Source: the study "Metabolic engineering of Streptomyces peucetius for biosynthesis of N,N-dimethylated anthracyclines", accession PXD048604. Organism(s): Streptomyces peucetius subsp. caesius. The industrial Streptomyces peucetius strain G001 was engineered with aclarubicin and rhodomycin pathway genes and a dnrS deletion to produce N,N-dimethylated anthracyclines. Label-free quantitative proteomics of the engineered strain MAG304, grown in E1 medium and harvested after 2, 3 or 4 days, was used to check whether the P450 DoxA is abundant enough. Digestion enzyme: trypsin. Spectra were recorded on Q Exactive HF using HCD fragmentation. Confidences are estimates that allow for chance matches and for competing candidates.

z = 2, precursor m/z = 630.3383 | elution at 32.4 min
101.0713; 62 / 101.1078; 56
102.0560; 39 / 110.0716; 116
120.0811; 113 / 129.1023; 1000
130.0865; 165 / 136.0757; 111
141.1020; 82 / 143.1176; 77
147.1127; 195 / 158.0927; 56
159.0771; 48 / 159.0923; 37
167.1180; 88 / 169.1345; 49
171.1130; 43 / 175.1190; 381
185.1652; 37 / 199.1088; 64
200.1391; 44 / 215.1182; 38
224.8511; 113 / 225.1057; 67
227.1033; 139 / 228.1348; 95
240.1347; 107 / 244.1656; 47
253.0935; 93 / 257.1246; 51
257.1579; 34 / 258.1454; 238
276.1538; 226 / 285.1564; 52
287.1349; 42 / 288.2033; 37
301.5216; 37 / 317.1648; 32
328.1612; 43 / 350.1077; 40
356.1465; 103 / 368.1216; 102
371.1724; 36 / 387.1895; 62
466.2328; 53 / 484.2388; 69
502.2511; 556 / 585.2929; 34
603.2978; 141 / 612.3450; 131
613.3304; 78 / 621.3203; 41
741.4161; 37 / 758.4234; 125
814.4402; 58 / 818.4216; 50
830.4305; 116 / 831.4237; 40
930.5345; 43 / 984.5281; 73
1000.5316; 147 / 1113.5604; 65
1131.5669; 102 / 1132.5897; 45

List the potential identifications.
KMGINLTPEEK
How sure: very high
Also possible: n/a

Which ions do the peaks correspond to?
m/z 147.1127: y1 +K
m/z 276.1538: y2 +E
m/z 502.2511: y4 +PE
m/z 603.2978: y5 +T
m/z 830.4305: y7 +NL
m/z 1000.5316: y9 +GI
m/z 1131.5669: y10 +M
m/z 317.1648: b3 +KMG
m/z 758.4234: b7
m/z 984.5281: b9 +PE
m/z 1113.5604: b10 +E
m/z 129.1023: y1-H2O
m/z 130.0865: y1-NH3
m/z 258.1454: y2-H2O
m/z 387.1895: y3-H2O
m/z 484.2388: y4-H2O
m/z 585.2929: y5-H2O
m/z 101.1078: a1
m/z 285.1564: int. GIN
m/z 356.1465: int. PEE
m/z 102.0560: E immonium